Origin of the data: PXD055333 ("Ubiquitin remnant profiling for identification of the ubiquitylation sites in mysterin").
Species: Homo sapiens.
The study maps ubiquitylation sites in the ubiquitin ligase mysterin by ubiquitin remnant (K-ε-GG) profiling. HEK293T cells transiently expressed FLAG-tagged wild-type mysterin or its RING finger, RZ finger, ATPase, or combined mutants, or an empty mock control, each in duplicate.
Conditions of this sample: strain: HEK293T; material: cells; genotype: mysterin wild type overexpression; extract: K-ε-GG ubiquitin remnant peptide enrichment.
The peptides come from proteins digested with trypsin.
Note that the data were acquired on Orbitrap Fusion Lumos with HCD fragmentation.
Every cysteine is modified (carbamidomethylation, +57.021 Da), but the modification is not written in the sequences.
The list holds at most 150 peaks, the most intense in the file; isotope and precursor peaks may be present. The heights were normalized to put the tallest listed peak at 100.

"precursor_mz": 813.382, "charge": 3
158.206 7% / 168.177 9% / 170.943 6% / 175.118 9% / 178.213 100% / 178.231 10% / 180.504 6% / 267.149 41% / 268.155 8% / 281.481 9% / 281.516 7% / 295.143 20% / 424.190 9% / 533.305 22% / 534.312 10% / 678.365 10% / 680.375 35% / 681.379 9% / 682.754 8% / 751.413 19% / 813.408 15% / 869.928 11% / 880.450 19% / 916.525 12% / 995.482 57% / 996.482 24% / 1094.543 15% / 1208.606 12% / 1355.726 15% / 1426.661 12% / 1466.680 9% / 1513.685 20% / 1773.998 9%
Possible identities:
  FFETSAK[+114.0429]SSMNVDEAFSSLAR (confidence 99%)
Modifications: a diglycine remnant of ubiquitin on K7
Elemental formula: C105H160N28O37S
Calculated monoisotopic mass: 2437.1220 Da
Explained intensity: 58%
Measured neutral mass: 2437.124 Da
Order not fixed by the main ion series: T4-K7, S9-M10, S17-A20
Peak assignments: 175.118 is y1, 267.149 is a2, 268.155 is a2 13C, 295.143 is b2, 424.190 is b3, 533.305 is y5, 534.312 is y5 13C, 680.375 is y6, 681.379 is y6 13C, 751.413 is y7, 880.450 is y8, 995.482 is y9, 996.482 is y9 13C, 1094.543 is y10, 1208.606 is y11, 1426.661 is y13, 1513.685 is y14